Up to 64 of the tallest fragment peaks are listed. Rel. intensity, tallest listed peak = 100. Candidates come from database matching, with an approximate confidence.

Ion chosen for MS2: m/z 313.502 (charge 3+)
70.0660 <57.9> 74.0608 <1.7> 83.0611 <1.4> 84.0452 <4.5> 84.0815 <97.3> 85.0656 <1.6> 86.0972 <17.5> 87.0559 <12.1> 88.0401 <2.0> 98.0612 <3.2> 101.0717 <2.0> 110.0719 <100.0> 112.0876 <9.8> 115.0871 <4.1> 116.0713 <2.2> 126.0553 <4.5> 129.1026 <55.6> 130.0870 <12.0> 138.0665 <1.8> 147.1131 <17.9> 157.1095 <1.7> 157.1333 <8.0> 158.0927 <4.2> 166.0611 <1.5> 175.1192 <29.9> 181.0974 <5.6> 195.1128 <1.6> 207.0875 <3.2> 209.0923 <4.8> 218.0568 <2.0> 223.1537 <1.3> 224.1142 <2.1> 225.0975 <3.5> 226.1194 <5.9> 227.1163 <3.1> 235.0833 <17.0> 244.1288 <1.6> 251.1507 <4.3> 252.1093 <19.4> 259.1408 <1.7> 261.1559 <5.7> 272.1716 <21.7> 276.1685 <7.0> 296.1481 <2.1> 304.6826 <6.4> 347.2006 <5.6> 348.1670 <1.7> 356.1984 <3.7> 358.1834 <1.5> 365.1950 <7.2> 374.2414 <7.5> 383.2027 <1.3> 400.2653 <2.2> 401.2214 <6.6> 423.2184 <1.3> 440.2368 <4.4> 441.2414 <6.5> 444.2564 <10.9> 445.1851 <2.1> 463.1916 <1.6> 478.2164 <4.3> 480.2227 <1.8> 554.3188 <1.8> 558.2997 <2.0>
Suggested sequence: HSRNPATR - 0.99
Modifications: none; Intensity explained: 41%; Source protein: Casein kinase I isoform delta (CSNK1D, P48730); Location: 317-324; Residues the ladder does not order: none
Marked peaks:
70.0660 <57.9>[imm. P] 74.0608 <1.7>[imm. T] 83.0611 <1.4>[?] 84.0452 <4.5>[?] 84.0815 <97.3>[?] 85.0656 <1.6>[?] 86.0972 <17.5>[?] 87.0559 <12.1>[imm. N] 88.0401 <2.0>[?] 98.0612 <3.2>[?] 101.0717 <2.0>[?] 110.0719 <100.0>[imm. H] 112.0876 <9.8>[imm. R-NH3] 115.0871 <4.1>[?] 116.0713 <2.2>[?] 126.0553 <4.5>[?] 129.1026 <55.6>[?] 130.0870 <12.0>[?] 138.0665 <1.8>[?] 147.1131 <17.9>[?] 157.1095 <1.7>[y_1-H2O] 157.1333 <8.0>[?] 158.0927 <4.2>[y_1-NH3] 166.0611 <1.5>[?] 175.1192 <29.9>[y_1] 181.0974 <5.6>[?] 195.1128 <1.6>[?] 207.0875 <3.2>[b_2-H2O] 209.0923 <4.8>[?] 218.0568 <2.0>[?] 223.1537 <1.3>[?] 224.1142 <2.1>[?] 225.0975 <3.5>[b_2] 226.1194 <5.9>[?] 227.1163 <3.1>[?] 235.0833 <17.0>[?] 244.1288 <1.6>[?] 251.1507 <4.3>[?] 252.1093 <19.4>[?] 259.1408 <1.7>[y_2-NH3] 261.1559 <5.7>[?] 272.1716 <21.7>[?] 276.1685 <7.0>[y_2] 296.1481 <2.1>[?] 304.6826 <6.4>[?] 347.2006 <5.6>[y_3] 348.1670 <1.7>[?] 356.1984 <3.7>[?] 358.1834 <1.5>[int(SRN)] 365.1950 <7.2>[?] 374.2414 <7.5>[?] 383.2027 <1.3>[?] 400.2653 <2.2>[?] 401.2214 <6.6>[y_7++] 423.2184 <1.3>[?] 440.2368 <4.4>[?] 441.2414 <6.5>[?] 444.2564 <10.9>[y_4] 445.1851 <2.1>[?] 463.1916 <1.6>[?] 478.2164 <4.3>[b_4-NH3] 480.2227 <1.8>[?] 554.3188 <1.8>[?] 558.2997 <2.0>[y_5]

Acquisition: Organism of origin: Homo sapiens. The sample: material: cell line; strain: CAOV3. Digestion was done with trypsin. The experiment used HCD for fragmentation.